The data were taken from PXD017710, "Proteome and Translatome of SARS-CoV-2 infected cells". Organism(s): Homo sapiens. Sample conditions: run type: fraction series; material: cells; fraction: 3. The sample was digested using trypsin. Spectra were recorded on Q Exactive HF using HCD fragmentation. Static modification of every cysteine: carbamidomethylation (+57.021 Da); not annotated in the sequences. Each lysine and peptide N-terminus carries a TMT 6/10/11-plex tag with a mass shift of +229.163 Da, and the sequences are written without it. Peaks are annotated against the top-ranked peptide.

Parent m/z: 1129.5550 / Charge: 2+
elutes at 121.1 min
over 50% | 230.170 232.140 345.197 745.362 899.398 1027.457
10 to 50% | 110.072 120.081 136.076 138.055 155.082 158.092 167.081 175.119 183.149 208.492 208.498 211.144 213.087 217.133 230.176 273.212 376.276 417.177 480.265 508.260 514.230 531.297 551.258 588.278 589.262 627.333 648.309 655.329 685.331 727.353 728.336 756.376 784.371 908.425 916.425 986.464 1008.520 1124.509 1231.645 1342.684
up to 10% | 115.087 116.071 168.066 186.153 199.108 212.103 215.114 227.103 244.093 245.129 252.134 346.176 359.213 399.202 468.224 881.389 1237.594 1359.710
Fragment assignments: 175.119 = y1; 232.140 = y2; 551.258 = y5; 648.309 = y6; 745.362 = y7; 908.425 = y8; 1231.645 = y11; 1359.710 = y12; 345.197 = b1; 508.260 = b2; 655.329 = b3; 784.371 = b4; 899.398 = b5; 1027.457 = b6; 1124.509 = b7; 1237.594 = b8; 158.092 = y1-17; 215.114 = y2-17; 727.353 = y7-18; 728.336 = y7-17; 1342.684 = y12-17; 881.389 = b5-18; 480.265 = a2; 627.333 = a3; 756.376 = a4; 155.082 = internal PG; 183.149 = internal PL-28; 211.144 = internal PL; 244.093 = internal DQ; 252.134 = internal PPG; 399.202 = internal PPGF; 417.177 = internal PGFD; 514.230 = internal PPGFD; 120.081 = imm. F; 136.076 = imm. Y; 230.170 = cleaved tag
Call: DYFEDQPLLYPPGFDGR - 99%
Mods: only the fixed ones | Formula: C103[13C]4H149N22[15N]O31 | Calculated mass: 2257.0894 Da | From protein: Probable tRNA(His) guanylyltransferase (THG1L, Q9NWX6) | Taxon: Homo sapiens | Stretches of unproven order: G13-D15